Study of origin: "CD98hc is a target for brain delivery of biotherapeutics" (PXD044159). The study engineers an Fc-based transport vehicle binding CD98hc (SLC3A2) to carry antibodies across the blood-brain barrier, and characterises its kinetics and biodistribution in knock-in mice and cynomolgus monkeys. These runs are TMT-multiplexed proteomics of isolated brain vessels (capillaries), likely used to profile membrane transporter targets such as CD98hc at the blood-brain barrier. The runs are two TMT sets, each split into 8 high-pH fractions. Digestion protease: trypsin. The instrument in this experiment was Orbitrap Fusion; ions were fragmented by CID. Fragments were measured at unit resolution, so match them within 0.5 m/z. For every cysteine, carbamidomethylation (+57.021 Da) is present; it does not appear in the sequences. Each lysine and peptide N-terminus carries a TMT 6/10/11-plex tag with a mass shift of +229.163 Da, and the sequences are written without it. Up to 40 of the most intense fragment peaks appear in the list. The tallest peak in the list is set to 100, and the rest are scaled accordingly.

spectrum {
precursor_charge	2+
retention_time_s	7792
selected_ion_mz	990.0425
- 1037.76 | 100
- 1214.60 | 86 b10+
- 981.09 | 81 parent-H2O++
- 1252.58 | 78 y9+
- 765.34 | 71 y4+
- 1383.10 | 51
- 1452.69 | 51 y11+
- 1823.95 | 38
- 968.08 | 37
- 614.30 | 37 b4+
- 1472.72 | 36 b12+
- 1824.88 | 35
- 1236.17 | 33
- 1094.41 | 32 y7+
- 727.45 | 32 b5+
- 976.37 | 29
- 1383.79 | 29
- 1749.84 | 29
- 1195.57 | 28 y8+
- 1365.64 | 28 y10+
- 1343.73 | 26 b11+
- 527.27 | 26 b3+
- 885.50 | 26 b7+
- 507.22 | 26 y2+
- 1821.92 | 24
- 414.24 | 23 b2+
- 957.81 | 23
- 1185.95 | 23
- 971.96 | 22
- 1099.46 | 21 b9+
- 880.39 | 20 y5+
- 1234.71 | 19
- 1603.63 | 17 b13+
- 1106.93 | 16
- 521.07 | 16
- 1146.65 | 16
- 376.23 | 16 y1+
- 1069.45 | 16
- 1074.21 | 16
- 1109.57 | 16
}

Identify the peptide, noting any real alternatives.
PSLSLGTITDEEMK
Probability correct: 0.99